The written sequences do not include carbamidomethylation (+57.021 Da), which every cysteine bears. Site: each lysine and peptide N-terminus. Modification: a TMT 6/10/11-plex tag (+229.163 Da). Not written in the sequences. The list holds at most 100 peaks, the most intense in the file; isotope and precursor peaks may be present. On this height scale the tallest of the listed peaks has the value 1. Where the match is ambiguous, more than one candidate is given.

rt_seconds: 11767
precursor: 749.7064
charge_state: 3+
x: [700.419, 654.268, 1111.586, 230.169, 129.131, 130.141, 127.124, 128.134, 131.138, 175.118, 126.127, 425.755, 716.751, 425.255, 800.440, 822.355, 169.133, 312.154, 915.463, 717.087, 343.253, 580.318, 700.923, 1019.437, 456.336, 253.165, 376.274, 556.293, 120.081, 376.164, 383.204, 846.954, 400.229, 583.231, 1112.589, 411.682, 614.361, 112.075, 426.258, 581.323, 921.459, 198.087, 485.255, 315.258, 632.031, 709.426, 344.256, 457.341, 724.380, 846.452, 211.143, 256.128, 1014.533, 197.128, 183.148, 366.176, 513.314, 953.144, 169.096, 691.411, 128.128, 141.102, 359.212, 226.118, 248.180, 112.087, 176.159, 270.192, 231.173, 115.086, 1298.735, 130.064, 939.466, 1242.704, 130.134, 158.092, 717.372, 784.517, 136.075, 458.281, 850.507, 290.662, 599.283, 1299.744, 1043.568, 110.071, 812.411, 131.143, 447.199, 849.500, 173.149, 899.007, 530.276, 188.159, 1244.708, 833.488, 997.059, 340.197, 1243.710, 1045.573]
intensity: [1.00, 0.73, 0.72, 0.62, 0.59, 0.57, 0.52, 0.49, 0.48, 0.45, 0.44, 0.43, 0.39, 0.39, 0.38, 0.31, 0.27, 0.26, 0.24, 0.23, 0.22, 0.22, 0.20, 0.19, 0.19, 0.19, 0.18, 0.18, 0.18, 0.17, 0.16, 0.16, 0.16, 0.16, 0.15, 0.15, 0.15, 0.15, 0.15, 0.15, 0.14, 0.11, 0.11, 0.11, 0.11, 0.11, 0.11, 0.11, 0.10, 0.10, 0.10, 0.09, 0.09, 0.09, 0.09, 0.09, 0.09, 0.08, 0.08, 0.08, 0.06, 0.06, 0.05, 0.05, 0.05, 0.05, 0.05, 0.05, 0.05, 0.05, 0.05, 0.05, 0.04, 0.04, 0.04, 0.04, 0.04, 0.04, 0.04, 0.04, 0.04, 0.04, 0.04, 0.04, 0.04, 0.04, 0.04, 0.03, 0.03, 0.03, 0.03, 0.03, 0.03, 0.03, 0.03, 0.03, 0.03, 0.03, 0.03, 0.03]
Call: S(+79.97)ADAPAAGSVPVDWTLPQR (firm, 99%)
Modified residues: phosphorylation on S1; Theoretical neutral mass: 2246.0936 Da; Mass error: +1.7 ppm; Matched intensity: 52%; Bond coverage: 11 of 18; Protein match: Trichohyalin-plectin-homology domain-containing protein (CHLRE_14g629200v5, A8IUX7); Observed mass: 2246.097 Da; Order taken from the database: S1-D3, P5-A6, A7-V10, P17-Q18
Annotated peaks:
112.087 R-NH3 immonium
126.127 reporter ion
127.124 reporter ion
128.128 reporter ion
128.134 reporter ion
129.131 reporter ion
130.134 reporter ion
130.141 reporter ion
131.138 reporter ion
131.143 reporter ion
158.092 y1-NH3
175.118 y1
230.169 whole tag
231.173 whole tag iso1
312.154 internal PVD
383.204 y3-NH3
400.229 y3
485.255 b3-H3PO4
513.314 y4
556.293 y9^2+
583.231 b3
599.283 internal PVDWT
614.361 y5
654.268 b4
724.380 b6-H3PO4
800.440 y6
822.355 b6
915.463 y7
939.466 b9-H3PO4
1014.533 y8
1019.437 b9-H2O
1111.586 y9
1112.589 y9 iso1

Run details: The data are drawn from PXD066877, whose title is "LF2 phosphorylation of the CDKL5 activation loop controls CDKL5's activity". Sample source (organism): Chlamydomonas reinhardtii. Experimental condition: method: TMT 6-plex, Q Exactive Plus. Digest: trypsin. Fragmentation used: HCD.